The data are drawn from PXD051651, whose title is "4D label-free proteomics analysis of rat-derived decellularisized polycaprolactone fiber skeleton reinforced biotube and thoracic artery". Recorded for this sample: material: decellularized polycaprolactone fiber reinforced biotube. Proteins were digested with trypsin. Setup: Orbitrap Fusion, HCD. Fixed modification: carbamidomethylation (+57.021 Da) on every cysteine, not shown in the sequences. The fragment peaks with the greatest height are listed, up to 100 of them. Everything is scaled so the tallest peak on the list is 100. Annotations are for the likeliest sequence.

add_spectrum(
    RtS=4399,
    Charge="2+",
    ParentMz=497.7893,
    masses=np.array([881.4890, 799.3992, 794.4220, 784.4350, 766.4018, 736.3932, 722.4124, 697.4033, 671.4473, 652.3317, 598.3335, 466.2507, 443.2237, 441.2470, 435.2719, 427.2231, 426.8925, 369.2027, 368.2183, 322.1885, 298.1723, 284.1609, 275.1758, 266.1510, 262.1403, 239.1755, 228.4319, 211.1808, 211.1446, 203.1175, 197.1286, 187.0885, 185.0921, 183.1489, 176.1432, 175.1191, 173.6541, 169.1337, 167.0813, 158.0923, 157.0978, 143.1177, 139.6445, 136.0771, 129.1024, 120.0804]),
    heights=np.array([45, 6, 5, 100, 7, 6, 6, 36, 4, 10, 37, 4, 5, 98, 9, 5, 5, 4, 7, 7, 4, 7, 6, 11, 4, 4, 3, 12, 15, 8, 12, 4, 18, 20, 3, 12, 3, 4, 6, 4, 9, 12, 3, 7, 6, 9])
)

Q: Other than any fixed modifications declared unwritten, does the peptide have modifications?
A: Modifications to report: none.

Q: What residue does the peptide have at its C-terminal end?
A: Arginine, R.

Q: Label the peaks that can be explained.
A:
  175.1191 y1
  322.1885 y2
  435.2719 y3
  598.3335 y4
  697.4033 y5
  784.4350 y6
  881.4890 y7
  441.2470 y7^2
  211.1446 b2
  158.0923 y1-NH3
  183.1489 a2
  157.0978 int(PS-CO)
  167.0813 int(PS-H2O)
  185.0921 int(PS)
  266.1510 int(PSV-H2O)
  284.1609 int(PSV)
  120.0804 F immonium
  136.0771 Y immonium

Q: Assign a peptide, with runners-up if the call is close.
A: LPSVYLFR
How sure: near certain
Other contenders: none